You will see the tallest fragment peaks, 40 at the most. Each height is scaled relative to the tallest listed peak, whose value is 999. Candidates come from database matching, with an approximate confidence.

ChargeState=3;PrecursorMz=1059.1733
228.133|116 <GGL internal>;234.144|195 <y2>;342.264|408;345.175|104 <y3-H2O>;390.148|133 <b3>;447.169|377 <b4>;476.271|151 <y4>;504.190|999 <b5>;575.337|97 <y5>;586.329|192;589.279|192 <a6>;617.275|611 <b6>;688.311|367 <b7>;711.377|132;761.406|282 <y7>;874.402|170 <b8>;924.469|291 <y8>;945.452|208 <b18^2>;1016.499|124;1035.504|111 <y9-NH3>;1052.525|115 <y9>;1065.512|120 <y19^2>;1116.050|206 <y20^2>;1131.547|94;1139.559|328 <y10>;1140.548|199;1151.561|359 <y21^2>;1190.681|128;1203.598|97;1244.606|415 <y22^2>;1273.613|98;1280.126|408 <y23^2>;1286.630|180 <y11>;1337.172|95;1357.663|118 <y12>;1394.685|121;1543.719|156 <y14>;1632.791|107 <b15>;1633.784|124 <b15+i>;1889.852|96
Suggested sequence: C(+39.99)FVGGLAWATTDRTLGEAFSQYGEVLESK
Confidence: medium, 70%
Precursor neutral mass: 3174.498 Da

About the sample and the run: Species: Nicotiana benthamiana. Experimental condition: material: leaf; treatment: vehicle (DMSO). enzyme=trypsin. Setup: Q Exactive, HCD.